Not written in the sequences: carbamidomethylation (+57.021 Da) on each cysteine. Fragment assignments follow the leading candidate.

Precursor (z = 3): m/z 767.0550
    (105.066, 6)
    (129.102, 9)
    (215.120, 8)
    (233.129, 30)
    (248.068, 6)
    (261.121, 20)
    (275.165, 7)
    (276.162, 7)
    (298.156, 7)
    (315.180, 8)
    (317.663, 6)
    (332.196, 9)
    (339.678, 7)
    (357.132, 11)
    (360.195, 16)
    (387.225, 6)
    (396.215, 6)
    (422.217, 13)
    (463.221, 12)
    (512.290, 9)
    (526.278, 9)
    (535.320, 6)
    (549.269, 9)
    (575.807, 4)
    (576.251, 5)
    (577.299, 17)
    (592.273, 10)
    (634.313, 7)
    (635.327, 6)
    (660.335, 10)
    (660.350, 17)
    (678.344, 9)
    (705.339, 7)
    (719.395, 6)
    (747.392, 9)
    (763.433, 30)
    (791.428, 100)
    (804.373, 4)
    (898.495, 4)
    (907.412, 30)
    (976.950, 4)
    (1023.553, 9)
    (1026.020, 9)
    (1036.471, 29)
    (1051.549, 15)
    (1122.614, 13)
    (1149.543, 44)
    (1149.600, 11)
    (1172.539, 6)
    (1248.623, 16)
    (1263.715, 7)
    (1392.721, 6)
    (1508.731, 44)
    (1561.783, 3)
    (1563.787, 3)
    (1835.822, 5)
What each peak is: 129.102 y1-H2O, 332.196 y3, 339.678 b5^2+, 396.215 b6^2+, 526.278 b8^2+, 575.807 b9^2+, 577.299 b4, 592.273 y5, 660.335 b5-H2O, 678.344 b5, 763.433 a6, 791.428 b6, 907.412 y8, 1023.553 a8, 1036.471 y9, 1051.549 b8, 1149.543 y10, 1248.623 y11, 1263.715 b10, 1392.721 b11, 1508.731 y13
Candidate peptides:
- RWPHTIPYVLEDSLEMNAK - 99%
Chemical formula: C104H159N27O30S | Intensity explained: 58% | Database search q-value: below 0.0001

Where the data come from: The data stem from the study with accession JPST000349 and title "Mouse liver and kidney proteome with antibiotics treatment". The sample originates from Mus musculus. Recorded for this sample: material: kidney. The peptides come from proteins digested with trypsin. Note that the instrument was TripleTOF 5600.